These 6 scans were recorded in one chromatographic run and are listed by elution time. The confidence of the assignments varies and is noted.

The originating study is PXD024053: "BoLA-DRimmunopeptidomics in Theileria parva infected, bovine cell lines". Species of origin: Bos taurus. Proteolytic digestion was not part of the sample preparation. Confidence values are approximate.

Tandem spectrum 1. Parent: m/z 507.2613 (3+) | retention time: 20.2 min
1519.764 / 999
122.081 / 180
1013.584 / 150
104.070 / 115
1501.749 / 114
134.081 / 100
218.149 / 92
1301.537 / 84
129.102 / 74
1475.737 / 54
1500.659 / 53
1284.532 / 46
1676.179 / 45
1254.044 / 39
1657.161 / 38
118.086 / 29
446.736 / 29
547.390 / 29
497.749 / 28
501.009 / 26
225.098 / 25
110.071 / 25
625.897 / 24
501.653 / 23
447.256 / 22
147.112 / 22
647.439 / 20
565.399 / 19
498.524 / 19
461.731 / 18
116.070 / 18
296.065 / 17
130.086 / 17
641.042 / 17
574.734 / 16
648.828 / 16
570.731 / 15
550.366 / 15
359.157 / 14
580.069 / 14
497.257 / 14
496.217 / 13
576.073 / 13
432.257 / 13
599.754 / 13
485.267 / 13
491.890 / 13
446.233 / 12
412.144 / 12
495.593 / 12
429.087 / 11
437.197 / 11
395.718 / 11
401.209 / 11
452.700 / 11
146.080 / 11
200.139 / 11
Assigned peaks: -
Best candidate: no peptide assigned

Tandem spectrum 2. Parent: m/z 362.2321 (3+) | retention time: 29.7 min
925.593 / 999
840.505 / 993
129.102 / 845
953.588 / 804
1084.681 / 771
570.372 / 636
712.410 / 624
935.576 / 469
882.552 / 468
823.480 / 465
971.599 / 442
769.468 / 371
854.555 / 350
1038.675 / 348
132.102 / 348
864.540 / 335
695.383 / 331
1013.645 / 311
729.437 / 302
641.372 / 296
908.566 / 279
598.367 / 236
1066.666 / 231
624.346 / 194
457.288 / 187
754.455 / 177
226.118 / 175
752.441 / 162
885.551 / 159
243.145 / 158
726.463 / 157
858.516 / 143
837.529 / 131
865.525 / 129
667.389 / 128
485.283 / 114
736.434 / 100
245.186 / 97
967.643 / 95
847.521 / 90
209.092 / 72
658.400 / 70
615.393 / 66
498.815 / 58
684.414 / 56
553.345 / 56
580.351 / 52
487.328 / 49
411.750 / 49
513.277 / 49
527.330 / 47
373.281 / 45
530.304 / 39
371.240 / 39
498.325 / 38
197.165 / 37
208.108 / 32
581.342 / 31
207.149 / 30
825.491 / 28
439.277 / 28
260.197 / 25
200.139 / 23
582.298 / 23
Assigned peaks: y1 (132.102); y2 (245.186); y3 (373.281); y4 (487.328); y7 (885.551); y8 (1013.645); b2 (200.139); b4 (485.283); b4²⁺ (243.145); b5 (598.367); b6 (712.410); b7 (840.505); b8 (953.588); y8-H2O²⁺ (498.325); y8-NH3²⁺ (498.815); b5-H2O (580.351); b5-NH3 (581.342); b6-NH3 (695.383); b7-NH3 (823.480); b7-H2O²⁺ (411.750); b8-H2O (935.576); a4 (457.288); a5 (570.372); a6 (684.414); a8 (925.593); p (1084.681); internal-REIN (513.277); internal-KREI (527.330)
Best candidate: AKREINKLL [99%]
PTMs: none
Intensity explained: 56%
Cleavages seen: 7 of 8
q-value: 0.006
Protein: ADP ribosylation factor like GTPase 6 interacting protein 1 (ARL6IP1, A0AAA9T4I3)
Species: Bos taurus

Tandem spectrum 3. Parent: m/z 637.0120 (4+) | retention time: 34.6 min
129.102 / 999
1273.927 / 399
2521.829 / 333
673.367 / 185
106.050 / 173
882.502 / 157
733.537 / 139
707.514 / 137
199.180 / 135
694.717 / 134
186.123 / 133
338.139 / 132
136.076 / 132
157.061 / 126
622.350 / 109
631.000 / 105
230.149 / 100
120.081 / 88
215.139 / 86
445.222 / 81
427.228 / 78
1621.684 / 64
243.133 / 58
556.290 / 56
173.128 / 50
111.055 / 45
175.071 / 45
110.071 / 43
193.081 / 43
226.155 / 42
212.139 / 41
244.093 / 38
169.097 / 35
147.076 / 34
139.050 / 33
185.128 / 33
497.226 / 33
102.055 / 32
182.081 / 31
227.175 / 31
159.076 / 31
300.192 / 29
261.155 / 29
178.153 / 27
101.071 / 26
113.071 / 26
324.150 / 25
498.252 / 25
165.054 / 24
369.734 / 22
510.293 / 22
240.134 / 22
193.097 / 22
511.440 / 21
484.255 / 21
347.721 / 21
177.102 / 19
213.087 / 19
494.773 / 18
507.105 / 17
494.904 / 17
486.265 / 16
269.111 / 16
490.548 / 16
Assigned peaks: -
Best candidate: unassigned

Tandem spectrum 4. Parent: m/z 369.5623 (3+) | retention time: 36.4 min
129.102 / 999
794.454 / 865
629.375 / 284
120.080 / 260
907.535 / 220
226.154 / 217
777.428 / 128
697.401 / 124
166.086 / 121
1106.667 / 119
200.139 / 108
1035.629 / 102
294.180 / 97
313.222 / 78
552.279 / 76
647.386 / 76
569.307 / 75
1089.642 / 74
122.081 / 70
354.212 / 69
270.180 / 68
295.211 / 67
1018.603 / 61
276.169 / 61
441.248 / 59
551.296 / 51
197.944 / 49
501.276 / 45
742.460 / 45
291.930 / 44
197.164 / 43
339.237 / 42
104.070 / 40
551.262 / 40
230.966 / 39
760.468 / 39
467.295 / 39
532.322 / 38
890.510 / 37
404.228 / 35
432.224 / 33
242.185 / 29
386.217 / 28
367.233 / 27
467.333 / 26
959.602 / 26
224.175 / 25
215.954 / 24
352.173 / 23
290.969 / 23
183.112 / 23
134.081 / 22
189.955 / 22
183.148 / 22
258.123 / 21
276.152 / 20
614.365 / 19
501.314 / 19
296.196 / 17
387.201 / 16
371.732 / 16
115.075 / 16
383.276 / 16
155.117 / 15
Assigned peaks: y1 (166.086); y2 (294.180); y3 (441.248); y4 (569.307); y5 (697.401); y6 (794.454); y7 (907.535); y8 (1035.629); b2 (200.139); b3 (313.222); y2-H2O (276.169); y4-H2O (551.296); y4-NH3 (552.279); y6-NH3 (777.428); y7-NH3 (890.510); y8-NH3 (1018.603); b2-NH3 (183.112); b3-H2O (295.211); b3-NH3 (296.196); p (1106.667); internal-PK (226.154); internal-KL (242.185); internal-KLP (339.237); internal-PKQ (354.212); internal-KQF (404.228); internal-LPKQ (467.295); internal-KLPK (467.333); internal-KQFK (532.322); internal-PKQFK (629.375); immonium F (120.080)
Best candidate: AKLPKQFKF [99%]
PTMs: none
Intensity explained: 63%
Cleavages seen: 8 of 8
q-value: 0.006
Protein: MYB binding protein 1a (MYBBP1A, E1BKX3)
Species: Bos taurus

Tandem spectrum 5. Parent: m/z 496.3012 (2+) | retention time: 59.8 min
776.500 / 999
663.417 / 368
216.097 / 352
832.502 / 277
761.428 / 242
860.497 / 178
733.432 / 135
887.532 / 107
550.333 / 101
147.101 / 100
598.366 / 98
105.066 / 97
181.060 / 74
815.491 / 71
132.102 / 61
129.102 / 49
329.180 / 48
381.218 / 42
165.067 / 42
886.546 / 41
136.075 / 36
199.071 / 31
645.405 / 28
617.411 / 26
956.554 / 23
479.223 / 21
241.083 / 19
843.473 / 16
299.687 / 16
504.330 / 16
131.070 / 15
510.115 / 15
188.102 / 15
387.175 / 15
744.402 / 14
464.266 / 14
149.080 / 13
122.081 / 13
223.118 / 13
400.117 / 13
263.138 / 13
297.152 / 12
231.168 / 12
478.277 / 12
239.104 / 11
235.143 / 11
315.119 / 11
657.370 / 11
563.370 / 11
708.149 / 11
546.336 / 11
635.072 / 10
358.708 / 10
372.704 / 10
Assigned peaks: y1 (132.102); y2 (231.168); y4 (550.333); y5 (663.417); y6 (776.500); b2 (216.097); b3 (329.180); b5 (598.366); b5²⁺ (299.687); b6 (761.428); b6²⁺ (381.218); b7 (860.497); y7-NH3 (887.532); b2-NH3 (199.071); b6-NH3 (744.402); b6-NH3²⁺ (372.704); b7-NH3 (843.473); a2 (188.102); a6 (733.432); a7 (832.502); internal-YV-CO (235.143); internal-YV (263.138); internal-LLRY (546.336); immonium Y (136.075)
Best candidate: SQLLRYVL [90%]
PTMs: none
Intensity explained: 80%
Cleavages seen: 6 of 7
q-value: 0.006
Protein: DNA replication licensing factor MCM3 (MCM3, A4FUD9)
Species: Bos taurus

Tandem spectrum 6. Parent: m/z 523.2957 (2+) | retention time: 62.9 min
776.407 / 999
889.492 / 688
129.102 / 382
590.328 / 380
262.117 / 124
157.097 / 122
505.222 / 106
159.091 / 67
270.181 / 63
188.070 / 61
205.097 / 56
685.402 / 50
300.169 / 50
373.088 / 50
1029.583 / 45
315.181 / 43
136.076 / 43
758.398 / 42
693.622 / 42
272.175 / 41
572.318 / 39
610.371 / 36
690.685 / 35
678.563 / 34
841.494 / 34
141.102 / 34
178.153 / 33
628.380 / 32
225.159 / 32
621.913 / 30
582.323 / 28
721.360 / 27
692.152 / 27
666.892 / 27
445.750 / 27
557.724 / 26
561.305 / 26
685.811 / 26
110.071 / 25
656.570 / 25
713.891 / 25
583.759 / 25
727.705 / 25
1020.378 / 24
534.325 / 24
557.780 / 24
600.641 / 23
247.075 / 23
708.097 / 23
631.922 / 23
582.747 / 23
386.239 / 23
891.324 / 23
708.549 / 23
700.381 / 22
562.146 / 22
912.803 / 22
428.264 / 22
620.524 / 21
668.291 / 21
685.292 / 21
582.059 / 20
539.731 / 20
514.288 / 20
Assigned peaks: y1 (205.097); y2 (262.117); y5 (590.328); y6 (776.407); y7 (889.492); b2 (157.097); b3 (270.181); b6 (685.402); b8 (841.494); y5-H2O (572.318); y6-H2O (758.398); a2 (129.102); p-H2O²⁺ (514.288); internal-IW-CO (272.175); internal-IW (300.169); internal-WK (315.181); internal-KTVG (386.239); internal-IWK (428.264); immonium W (159.091)
Best candidate: GVIWKTVGW [95%]
PTMs: none
Intensity explained: 71%
Cleavages seen: 6 of 8
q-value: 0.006
Protein: Mitofusin 1 (MFN1, F1MPL1)
Species: Bos taurus